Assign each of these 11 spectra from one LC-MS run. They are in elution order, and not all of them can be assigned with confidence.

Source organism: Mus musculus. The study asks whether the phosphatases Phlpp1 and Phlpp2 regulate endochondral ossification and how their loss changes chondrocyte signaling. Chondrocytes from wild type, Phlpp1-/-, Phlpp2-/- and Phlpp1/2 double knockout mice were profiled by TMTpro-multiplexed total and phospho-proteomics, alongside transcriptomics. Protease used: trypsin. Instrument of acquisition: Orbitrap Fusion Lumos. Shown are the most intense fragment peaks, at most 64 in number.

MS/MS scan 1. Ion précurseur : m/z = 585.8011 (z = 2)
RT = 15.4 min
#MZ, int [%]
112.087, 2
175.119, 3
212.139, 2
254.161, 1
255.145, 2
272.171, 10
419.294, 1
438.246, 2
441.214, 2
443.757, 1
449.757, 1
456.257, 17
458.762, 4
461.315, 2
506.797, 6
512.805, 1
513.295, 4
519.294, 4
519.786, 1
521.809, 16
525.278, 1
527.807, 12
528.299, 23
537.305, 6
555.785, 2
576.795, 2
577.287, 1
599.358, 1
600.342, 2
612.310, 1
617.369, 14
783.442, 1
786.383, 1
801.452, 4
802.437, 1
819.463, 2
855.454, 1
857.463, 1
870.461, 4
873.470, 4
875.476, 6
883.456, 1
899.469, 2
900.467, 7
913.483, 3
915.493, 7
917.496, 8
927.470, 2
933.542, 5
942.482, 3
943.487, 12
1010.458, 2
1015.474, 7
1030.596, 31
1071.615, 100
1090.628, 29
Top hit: [+304.2071]-RSS[+79.9663]PSPR (95%)
Theoretical neutral mass: 1169.5879 Da
Mass error: -0.2 ppm
Explained intensity: 17%
Backbone bonds with an ion: 4 of 6
Precursor neutral mass: 1169.588 Da
Assigned peaks: y1 = 175.119, y2 = 272.171, y4 = 456.257, b1 = 461.315, y2-H2O = 254.161, y2-NH3 = 255.145, y4-H2O = 438.246, y5-H3PO4 = 525.278, y6-H3PO4 = 612.310, b3-H3PO4 = 617.369, b5-H3PO4 = 801.452, b5-H2O++ = 441.214, b6-H3PO4++ = 449.757, parent-H2O++ = 576.795, parent-NH3++ = 577.287, immonium R-NH3 = 112.087

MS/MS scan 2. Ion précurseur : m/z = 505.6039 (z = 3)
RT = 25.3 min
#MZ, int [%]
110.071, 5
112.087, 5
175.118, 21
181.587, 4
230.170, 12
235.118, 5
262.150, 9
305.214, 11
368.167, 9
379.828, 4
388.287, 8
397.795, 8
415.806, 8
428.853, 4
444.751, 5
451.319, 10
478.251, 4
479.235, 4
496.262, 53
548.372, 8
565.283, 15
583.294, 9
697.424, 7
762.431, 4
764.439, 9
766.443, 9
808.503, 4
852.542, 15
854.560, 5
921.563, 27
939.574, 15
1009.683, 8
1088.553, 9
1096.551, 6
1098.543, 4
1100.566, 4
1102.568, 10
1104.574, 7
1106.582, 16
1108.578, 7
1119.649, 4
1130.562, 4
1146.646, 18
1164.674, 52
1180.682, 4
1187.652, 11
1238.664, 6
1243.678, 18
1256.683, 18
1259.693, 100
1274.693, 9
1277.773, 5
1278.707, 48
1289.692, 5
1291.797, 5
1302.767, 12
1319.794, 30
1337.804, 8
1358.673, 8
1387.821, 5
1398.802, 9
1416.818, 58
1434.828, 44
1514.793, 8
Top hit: [+304.2071]-K[+304.2071]DS[+79.9663]PHSR (99%)
Theoretical neutral mass: 1513.7899 Da
Mass error: -0.0 ppm
Explained intensity: 20%
Backbone bonds with an ion: 4 of 6
Precursor neutral mass: 1513.790 Da
Assigned peaks: y1 = 175.118, y2 = 262.150, y4 = 496.262, b2 = 852.542, y4-H2O = 478.251, y4-NH3 = 479.235, y5-H3PO4 = 565.283, b3-H3PO4 = 921.563, parent = 1514.793, immonium H = 110.071, immonium R-NH3 = 112.087, intact tag = 305.214

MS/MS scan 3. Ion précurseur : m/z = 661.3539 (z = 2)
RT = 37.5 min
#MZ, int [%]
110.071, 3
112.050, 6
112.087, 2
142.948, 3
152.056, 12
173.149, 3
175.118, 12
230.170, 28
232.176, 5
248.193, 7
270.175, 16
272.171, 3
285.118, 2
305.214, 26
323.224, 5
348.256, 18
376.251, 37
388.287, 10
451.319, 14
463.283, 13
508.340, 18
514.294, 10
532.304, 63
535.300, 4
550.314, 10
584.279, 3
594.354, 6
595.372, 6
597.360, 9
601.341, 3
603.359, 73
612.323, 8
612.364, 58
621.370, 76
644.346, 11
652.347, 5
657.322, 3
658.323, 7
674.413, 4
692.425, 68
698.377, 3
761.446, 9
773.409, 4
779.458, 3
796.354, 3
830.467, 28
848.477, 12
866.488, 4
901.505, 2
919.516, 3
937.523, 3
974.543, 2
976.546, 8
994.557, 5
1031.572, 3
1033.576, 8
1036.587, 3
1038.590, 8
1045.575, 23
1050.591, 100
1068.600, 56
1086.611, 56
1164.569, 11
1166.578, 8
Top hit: [+304.2071]-ASS[+79.9663]PSGK[+304.2071] (99%)
Theoretical neutral mass: 1320.6936 Da
Mass error: -0.2 ppm
Explained intensity: 35%
Backbone bonds with an ion: 6 of 6
Precursor neutral mass: 1320.693 Da
Assigned peaks: y1 = 451.319, y2 = 508.340, y3 = 595.372, y4 = 692.425, b1 = 376.251, b2 = 463.283, y4-H2O = 674.413, y5-H3PO4 = 761.446, y6-H3PO4 = 848.477, b3-H3PO4 = 532.304, b5-H2O = 796.354, b6-H3PO4 = 773.409, a1 = 348.256, parent-H3PO4++ = 612.364, parent-H2O++ = 652.347, intact tag = 305.214

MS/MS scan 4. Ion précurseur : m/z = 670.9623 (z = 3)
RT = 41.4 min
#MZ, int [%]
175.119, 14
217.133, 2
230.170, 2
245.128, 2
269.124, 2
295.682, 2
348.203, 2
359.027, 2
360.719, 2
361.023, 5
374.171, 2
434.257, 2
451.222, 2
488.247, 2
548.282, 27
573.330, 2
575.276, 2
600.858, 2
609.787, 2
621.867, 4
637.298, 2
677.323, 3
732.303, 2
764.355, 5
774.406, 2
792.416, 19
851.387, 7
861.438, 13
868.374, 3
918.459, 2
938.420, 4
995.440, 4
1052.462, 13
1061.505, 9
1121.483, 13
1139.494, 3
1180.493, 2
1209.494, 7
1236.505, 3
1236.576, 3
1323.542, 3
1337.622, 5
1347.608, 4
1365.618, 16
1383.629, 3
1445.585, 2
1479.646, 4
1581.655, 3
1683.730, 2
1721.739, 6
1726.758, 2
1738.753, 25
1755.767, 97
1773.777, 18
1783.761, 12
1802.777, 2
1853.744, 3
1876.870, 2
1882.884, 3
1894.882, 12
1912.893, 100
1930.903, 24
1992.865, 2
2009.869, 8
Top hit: [+304.2071]-ERSDS[+79.9663]GGSSSEPFER (95%)
Theoretical neutral mass: 2009.8652 Da
Mass error: -0.1 ppm
Explained intensity: 30%
Backbone bonds with an ion: 11 of 14
Precursor neutral mass: 2009.865 Da
Assigned peaks: y1 = 175.119, y4 = 548.282, y5 = 677.323, y6 = 764.355, y7 = 851.387, y8 = 938.420, y9 = 995.440, y10 = 1052.462, b1 = 434.257, b2++ = 295.682, b4 = 792.416, b11++ = 732.303, y6-NH3++ = 374.171, y11-H3PO4 = 1121.483, y12-H3PO4 = 1236.505, y13-H3PO4 = 1323.542, y14-H3PO4 = 1479.646, b2-NH3 = 573.330, b4-H2O = 774.406, b5-H3PO4 = 861.438, b6-H3PO4 = 918.459, b7-H3PO4++ = 488.247, b9-H3PO4++ = 575.276, b10-H3PO4 = 1236.576, b11-H3PO4 = 1365.618, b11-H2O = 1445.585

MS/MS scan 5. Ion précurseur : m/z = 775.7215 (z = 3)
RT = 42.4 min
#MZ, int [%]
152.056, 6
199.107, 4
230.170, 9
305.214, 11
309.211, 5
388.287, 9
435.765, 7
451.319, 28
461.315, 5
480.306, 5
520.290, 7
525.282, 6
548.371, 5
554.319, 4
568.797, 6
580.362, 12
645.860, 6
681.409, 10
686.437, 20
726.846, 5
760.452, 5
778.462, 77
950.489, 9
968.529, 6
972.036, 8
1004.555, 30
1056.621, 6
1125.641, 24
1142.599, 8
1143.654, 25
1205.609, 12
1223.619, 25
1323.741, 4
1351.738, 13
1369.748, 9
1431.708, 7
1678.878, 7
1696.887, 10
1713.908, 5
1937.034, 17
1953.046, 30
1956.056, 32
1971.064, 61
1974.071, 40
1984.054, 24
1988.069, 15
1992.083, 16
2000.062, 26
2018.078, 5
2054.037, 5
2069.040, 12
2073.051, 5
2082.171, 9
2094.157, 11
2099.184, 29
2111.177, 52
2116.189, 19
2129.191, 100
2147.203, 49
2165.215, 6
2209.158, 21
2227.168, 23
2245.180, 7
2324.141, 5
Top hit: [+304.2071]-RRS[+79.9663]PS[+79.9663]VSSPEPTEK[+304.2071] (40%) or [+304.2071]-RRS[+79.9663]PSVSS[+79.9663]PEPTEK[+304.2071] (30%) or [+304.2071]-RRS[+79.9663]PSVS[+79.9663]SPEPTEK[+304.2071] (25%)
The doubt is over which residue is modified.
Precursor neutral mass: 2324.143 Da
Assigned peaks (first sequence): y1 = 451.319, y2 = 580.362, y3 = 681.409, y4 = 778.462, y6 = 1004.555, b1 = 461.315, b2++ = 309.211, y4-H2O = 760.452, b3-H3PO4 = 686.437, b5-H3PO4 = 950.489, b6-H3PO4++ = 525.282, b7-H3PO4++ = 568.797, b8-H3PO4 = 1223.619, intact tag = 305.214

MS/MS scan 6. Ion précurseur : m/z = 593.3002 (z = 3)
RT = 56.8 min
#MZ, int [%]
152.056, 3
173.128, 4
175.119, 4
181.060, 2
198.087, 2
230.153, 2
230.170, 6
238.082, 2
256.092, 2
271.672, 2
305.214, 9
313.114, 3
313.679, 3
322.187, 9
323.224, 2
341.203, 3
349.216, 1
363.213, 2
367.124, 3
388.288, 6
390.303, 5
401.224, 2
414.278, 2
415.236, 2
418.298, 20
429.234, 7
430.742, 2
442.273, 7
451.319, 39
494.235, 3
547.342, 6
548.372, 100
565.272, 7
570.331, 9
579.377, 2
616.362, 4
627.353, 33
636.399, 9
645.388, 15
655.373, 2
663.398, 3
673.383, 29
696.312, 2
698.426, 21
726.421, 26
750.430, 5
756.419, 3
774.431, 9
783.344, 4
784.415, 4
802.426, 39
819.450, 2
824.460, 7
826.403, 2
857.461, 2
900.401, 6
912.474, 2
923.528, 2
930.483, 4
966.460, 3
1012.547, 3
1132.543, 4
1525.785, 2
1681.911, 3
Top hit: [+304.2071]-LES[+79.9663]GEQSDPK[+304.2071] (99%)
Theoretical neutral mass: 1776.8792 Da
Mass error: -0.2 ppm
Explained intensity: 54%
Backbone bonds with an ion: 7 of 9
Precursor neutral mass: 1776.879 Da
Assigned peaks: y1 = 451.319, y2 = 548.372, y3 = 663.398, y4 = 750.430, b1 = 418.298, b2 = 547.342, b5 = 900.401, y3-H2O = 645.388, y5-H2O++ = 430.742, b3-H3PO4 = 616.362, b4-H3PO4 = 673.383, b5-H3PO4 = 802.426, b6-H3PO4 = 930.483, b8-H3PO4 = 1132.543, a1 = 390.303, intact tag = 305.214

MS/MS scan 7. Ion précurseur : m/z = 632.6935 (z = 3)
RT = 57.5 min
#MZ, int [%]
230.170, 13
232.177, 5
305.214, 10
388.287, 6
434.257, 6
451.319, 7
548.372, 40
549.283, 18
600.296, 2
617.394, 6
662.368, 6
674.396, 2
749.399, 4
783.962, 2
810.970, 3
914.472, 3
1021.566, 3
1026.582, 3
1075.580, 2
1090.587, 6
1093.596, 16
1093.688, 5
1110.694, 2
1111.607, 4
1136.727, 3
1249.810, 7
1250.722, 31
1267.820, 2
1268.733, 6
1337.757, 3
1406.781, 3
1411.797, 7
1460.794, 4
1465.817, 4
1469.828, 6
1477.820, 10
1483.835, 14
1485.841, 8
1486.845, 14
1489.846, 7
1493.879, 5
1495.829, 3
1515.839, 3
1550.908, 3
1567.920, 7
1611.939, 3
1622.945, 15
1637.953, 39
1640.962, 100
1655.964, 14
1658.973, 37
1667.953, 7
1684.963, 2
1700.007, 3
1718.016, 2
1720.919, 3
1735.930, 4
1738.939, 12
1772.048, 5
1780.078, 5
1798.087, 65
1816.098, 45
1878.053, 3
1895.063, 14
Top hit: [+304.2071]-EDLSK[+304.2071]S[+79.9663]PK[+304.2071] (99%)
Theoretical neutral mass: 1895.0587 Da
Mass error: -0.0 ppm
Explained intensity: 20%
Backbone bonds with an ion: 6 of 7
Precursor neutral mass: 1895.059 Da
Assigned peaks: y1 = 451.319, y2 = 548.372, y6++ = 674.396, b1 = 434.257, b2 = 549.283, b3 = 662.368, b4 = 749.399, y3-H3PO4 = 617.394, y5-H3PO4 = 1136.727, y6-H3PO4 = 1249.810, b6-H3PO4 = 1250.722, intact tag = 305.214

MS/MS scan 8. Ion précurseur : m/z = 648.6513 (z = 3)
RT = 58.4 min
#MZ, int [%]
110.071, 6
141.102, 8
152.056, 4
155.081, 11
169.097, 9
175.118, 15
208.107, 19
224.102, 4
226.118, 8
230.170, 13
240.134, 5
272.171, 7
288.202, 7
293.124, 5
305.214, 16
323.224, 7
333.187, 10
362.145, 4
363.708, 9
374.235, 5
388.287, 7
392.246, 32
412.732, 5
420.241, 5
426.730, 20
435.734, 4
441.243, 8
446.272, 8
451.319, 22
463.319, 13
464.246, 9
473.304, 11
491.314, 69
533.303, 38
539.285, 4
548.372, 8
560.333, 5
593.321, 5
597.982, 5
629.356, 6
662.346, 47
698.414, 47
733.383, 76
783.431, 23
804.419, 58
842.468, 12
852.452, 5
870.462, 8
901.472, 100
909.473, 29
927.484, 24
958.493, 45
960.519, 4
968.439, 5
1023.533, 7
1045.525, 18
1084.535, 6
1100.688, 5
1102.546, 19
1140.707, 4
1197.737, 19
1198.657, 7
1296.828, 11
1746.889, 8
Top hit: [+304.2071]-SVSS[+79.9663]PGSGPAAESLGTR (75%) or [+304.2071]-SVS[+79.9663]SPGSGPAAESLGTR (25%)
The doubt is over which residue is modified.
Precursor neutral mass: 1942.932 Da
Assigned peaks (first sequence): y1 = 175.118, y3 = 333.187, y4 = 446.272, y5 = 533.303, y6 = 662.346, y7 = 733.383, y8 = 804.419, y9 = 901.472, y10 = 958.493, y11 = 1045.525, y12 = 1102.546, b1 = 392.246, b2 = 491.314, y12-H2O = 1084.535, b2-H2O = 473.304, b3-H2O = 560.333, b7-H2O = 968.439, a2 = 463.319, internal-PA-CO = 141.102, internal-PG = 155.081, internal-PA = 169.097, internal-GPA = 226.118, internal-PAA = 240.134, intact tag = 305.214

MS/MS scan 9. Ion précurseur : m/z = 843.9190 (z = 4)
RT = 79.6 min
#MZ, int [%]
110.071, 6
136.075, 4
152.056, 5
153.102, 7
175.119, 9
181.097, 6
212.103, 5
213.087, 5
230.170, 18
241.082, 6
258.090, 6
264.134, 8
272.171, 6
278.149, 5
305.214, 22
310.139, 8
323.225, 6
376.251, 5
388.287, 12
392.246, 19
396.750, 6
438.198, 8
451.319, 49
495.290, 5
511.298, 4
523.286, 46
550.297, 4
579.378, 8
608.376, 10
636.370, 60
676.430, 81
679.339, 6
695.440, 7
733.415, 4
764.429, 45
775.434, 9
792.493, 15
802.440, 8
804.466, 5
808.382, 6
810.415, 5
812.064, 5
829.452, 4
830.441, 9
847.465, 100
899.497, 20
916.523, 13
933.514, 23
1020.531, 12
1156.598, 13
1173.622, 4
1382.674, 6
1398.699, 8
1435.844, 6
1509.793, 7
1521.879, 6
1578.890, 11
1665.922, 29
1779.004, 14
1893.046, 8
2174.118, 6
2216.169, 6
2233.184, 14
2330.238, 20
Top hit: [+304.2071]-SMLQT[+79.9663]PPDQNLSGS[+79.9663]K[+304.2071]SPC[+57.0215]PQK[+304.2071] (45%) or [+304.2071]-SMLQT[+79.9663]PPDQNLSGSK[+304.2071]S[+79.9663]PC[+57.0215]PQK[+304.2071] (45%) or [+304.2071]-SMLQT[+79.9663]PPDQNLS[+79.9663]GSK[+304.2071]SPC[+57.0215]PQK[+304.2071] (5%)
The doubt is over which residue is modified.
Precursor neutral mass: 3371.647 Da
Assigned peaks (first sequence): y1 = 451.319, y2 = 579.378, y3 = 676.430, y5 = 933.514, b1 = 392.246, b2 = 523.286, b3 = 636.370, b4 = 764.429, y8-H3PO4 = 1521.879, y9-H3PO4 = 1578.890, y10-H3PO4 = 1665.922, y11-H3PO4 = 1779.004, y12-H3PO4 = 1893.046, y15-H3PO4 = 2233.184, y16-H3PO4 = 2330.238, b5-H3PO4 = 847.465, b8-H3PO4 = 1156.598, b10-H3PO4 = 1398.699, a2 = 495.290, a3 = 608.376, internal-PD = 213.087, internal-PC[+57.0215] = 258.090, internal-PPD = 310.139, internal-PPDQ = 438.198, intact tag = 305.214

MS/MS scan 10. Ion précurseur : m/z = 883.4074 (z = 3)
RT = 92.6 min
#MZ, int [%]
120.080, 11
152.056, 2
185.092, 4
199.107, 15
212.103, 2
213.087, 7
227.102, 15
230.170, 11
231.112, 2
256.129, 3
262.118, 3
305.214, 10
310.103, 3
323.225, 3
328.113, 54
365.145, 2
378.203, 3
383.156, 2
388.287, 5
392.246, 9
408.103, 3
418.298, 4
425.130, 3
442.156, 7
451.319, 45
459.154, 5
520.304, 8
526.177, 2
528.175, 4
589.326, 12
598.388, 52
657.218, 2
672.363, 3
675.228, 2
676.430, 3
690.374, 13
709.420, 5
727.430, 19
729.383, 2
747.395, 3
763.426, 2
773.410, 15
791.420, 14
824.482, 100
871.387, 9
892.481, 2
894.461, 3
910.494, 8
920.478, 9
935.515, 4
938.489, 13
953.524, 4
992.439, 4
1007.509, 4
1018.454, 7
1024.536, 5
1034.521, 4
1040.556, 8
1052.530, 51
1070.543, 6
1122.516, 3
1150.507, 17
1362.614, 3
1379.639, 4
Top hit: [+304.2071]-SQS[+79.9663]TTFNPDDMSEPEFK[+304.2071] (80%) or [+304.2071]-SQST[+79.9663]TFNPDDMSEPEFK[+304.2071] (15%)
The doubt is over which residue is modified.
Precursor neutral mass: 2647.200 Da
Assigned peaks (first sequence): y1 = 451.319, y2 = 598.388, y3 = 727.430, y4 = 824.482, y5 = 953.524, y6 = 1040.556, b1 = 392.246, b2 = 520.304, b7 = 1150.507, y3-H2O = 709.420, y5-H2O = 935.515, b3-H3PO4 = 589.326, b4-H3PO4 = 690.374, b5-H3PO4 = 791.420, b5-H2O = 871.387, b6-H3PO4 = 938.489, b6-H2O = 1018.454, b7-H3PO4 = 1052.530, b10-H3PO4 = 1379.639, a7 = 1122.516, internal-PD-CO = 185.092, internal-EP-CO = 199.107, internal-NP = 212.103, internal-PD = 213.087, internal-EP = 227.102, internal-FN = 262.118, internal-PDD = 328.113, internal-NPDD = 442.156, internal-PDDM = 459.154, internal-PDDMSE = 675.228, immonium F = 120.080, intact tag = 305.214

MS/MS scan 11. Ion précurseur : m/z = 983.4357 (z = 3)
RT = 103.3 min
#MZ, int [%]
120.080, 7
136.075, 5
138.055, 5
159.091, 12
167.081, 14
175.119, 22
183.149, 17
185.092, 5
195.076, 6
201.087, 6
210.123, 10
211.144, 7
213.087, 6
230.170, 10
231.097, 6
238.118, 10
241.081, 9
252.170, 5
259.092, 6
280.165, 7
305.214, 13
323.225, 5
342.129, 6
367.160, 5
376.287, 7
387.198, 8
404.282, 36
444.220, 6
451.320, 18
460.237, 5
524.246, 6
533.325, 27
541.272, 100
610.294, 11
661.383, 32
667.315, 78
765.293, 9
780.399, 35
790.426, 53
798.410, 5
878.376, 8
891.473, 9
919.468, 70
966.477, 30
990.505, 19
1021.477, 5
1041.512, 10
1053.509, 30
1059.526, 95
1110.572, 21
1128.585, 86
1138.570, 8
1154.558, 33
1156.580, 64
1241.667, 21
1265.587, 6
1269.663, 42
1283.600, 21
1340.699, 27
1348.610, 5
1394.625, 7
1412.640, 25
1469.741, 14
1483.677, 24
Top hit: [+304.2071]-VEQEEAS[+79.9663]PLAEETSWLGS[+79.9663]PGPDR (99%)
Theoretical neutral mass: 2947.2850 Da
Mass error: +0.1 ppm
Explained intensity: 78%
Backbone bonds with an ion: 12 of 22
Precursor neutral mass: 2947.285 Da
Assigned peaks: y1 = 175.119, y3 = 387.198, y4 = 444.220, y5 = 541.272, y7 = 765.293, y8 = 878.376, b1 = 404.282, b2 = 533.325, b3 = 661.383, b4 = 790.426, b5 = 919.468, b6 = 990.505, y5-NH3 = 524.246, y6-H3PO4 = 610.294, y7-H3PO4 = 667.315, y8-H3PO4 = 780.399, y9-H3PO4 = 966.477, y10-H3PO4 = 1053.509, y11-H3PO4 = 1154.558, y12-H3PO4 = 1283.600, y13-H3PO4 = 1412.640, y14-H3PO4 = 1483.677, b7-H3PO4 = 1059.526, b8-H3PO4 = 1156.580, b9-H3PO4 = 1269.663, b10-H3PO4 = 1340.699, b11-H3PO4 = 1469.741, a1 = 376.287, a5 = 891.473, internal-PL-CO = 183.149, internal-PD-CO = 185.092, internal-EA = 201.087, internal-PL = 211.144, internal-PD = 213.087, internal-ET = 231.097, internal-EE-H2O = 241.081, internal-EE = 259.092, internal-PGPD = 367.160, immonium W = 159.091, intact tag = 305.214